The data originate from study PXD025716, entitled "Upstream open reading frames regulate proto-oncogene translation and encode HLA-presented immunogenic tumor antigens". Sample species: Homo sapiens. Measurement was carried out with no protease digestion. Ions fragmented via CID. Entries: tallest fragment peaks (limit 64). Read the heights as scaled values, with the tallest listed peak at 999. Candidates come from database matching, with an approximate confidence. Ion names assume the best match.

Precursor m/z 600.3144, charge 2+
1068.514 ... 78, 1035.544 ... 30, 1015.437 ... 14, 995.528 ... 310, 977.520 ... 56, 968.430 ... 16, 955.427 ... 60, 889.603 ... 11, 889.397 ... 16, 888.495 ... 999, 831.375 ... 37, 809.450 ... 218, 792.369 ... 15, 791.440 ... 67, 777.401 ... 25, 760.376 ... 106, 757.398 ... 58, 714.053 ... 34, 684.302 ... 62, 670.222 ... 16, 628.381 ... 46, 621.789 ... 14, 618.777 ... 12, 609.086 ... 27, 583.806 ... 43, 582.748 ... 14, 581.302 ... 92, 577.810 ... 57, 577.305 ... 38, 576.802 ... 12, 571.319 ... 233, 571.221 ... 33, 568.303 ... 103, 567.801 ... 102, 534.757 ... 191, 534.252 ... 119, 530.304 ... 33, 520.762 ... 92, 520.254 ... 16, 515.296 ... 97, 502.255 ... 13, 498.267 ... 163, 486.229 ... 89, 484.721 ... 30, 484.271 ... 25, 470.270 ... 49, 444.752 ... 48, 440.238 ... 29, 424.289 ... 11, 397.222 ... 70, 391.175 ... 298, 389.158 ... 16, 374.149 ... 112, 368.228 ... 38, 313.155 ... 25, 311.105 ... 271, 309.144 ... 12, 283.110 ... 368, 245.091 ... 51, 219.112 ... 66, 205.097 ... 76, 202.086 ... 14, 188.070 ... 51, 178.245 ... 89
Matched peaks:
205.097 → y1
391.175 → y2
486.229 → b4
809.450 → b7
995.528 → b8
498.267 → b8^2
581.302 → b5-H2O
791.440 → b7-H2O
977.520 → b8-H2O
397.222 → int(PIW)
470.270 → int(ERAI)
Likeliest peptide: EERAIPIWW (good)
Modifications: none
Chemical formula: C58H82N14O14
Precursor mass error: +0.6 ppm
Share of listed intensity explained: 27%
Bonds covered: 3 of 8
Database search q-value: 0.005
Species: Homo sapiens
Order not shown by the fragments: E1-A4, I5-I7
Further peaks fit a co-eluting peptide: M(ox)YPYIFHVL/2 at m/z 599.80, with b2 311.105, y3 368.228, y4 515.296, b4 571.221, y5 628.381, b5 684.302, b6 831.375, y7 888.495, b7 968.430